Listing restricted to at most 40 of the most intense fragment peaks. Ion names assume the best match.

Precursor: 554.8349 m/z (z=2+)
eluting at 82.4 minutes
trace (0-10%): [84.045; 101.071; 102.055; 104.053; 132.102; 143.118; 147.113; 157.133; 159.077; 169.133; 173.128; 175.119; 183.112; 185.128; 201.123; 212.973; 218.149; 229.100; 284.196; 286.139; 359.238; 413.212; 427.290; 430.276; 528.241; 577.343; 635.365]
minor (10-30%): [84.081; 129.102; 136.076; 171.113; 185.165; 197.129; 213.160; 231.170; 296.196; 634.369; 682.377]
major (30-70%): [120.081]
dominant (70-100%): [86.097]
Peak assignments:
86.10 imm L/I
231.17 y2
171.11 b2
682.38 b7
296.20 int(VPV)
213.16 y2-H2O
132.10 y1
143.12 a2
427.29 y4
286.14 b3
Possible identities:
  VADLSPVPVVL, probability 99%
Modifications: none
Chemical formula: C52H89N11O15
Share of listed intensity explained: 41%
Bonds covered: 5 of 10
From protein: 4-hydroxy-2-oxoglutarate aldolase, mitochondrial (HOGA1, Q0P5I5)
Species: Bos taurus
Neutral mass: 1107.655 Da
Termini: one end was not made by the enzyme

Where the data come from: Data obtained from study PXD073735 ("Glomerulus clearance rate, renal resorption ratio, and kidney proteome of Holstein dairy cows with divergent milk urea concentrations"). The sample material stems from Bos taurus. Conditions of this sample: strain: German Holstein; material: kidney cortex and medulla; medium: total mixed ration, 15% crude protein. Proteins were digested with trypsin. Instrument used: Q Exactive HF.